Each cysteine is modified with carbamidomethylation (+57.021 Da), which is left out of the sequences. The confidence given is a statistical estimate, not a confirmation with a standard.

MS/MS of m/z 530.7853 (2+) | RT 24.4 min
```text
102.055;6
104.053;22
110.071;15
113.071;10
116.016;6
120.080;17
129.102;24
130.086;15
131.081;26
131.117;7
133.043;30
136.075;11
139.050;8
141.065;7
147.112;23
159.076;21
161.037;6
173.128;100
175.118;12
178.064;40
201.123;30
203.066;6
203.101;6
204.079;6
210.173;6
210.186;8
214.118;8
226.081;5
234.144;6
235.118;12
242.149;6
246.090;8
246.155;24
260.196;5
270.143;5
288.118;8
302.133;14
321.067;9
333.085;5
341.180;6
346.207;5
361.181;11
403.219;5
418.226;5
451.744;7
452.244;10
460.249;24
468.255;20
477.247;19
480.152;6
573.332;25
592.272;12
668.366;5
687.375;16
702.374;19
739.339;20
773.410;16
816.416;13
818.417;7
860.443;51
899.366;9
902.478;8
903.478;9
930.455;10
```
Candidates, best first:
* SLSAELNQAK - 99%
Modified residues: none; Precursor mass error: +0.0 ppm; Bonds covered: 7 of 9; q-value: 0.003; Measured neutral mass: 1059.556 Da; Residues whose order the peaks leave open: S1-L2, Q8-A9
Fragment matches:
```text
102.055;6 = imm. E
104.053;22 = n/a
110.071;15 = n/a
113.071;10 = n/a
116.016;6 = n/a
120.080;17 = n/a
129.102;24 = y1-H2O
130.086;15 = y1-NH3
131.081;26 = n/a
131.117;7 = n/a
133.043;30 = n/a
136.075;11 = n/a
139.050;8 = n/a
141.065;7 = n/a
147.112;23 = y1
159.076;21 = n/a
161.037;6 = n/a
173.128;100 = a2
175.118;12 = n/a
178.064;40 = n/a
201.123;30 = b2
203.066;6 = n/a
203.101;6 = n/a
204.079;6 = n/a
210.173;6 = n/a
210.186;8 = n/a
214.118;8 = n/a
226.081;5 = n/a
234.144;6 = n/a
235.118;12 = n/a
242.149;6 = n/a
246.090;8 = n/a
246.155;24 = n/a
260.196;5 = n/a
270.143;5 = b3-H2O
288.118;8 = internal SAE
302.133;14 = n/a
321.067;9 = n/a
333.085;5 = n/a
341.180;6 = b4-H2O
346.207;5 = y3
361.181;11 = n/a
403.219;5 = n/a
418.226;5 = n/a
451.744;7 = n/a
452.244;10 = n/a
460.249;24 = y4
468.255;20 = n/a
477.247;19 = n/a
480.152;6 = n/a
573.332;25 = y5
592.272;12 = n/a
668.366;5 = n/a
687.375;16 = n/a
702.374;19 = y6
739.339;20 = n/a
773.410;16 = y7
816.416;13 = n/a
818.417;7 = n/a
860.443;51 = y8
899.366;9 = n/a
902.478;8 = n/a
903.478;9 = n/a
930.455;10 = n/a
```

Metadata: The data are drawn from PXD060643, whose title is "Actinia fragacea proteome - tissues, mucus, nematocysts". The sample originates from Actinia fragacea. Sample conditions: extract: SDT buffer protein extract, trypsin digest. Cleavage enzyme: trypsin. Acquisition instrument: Q Exactive HF.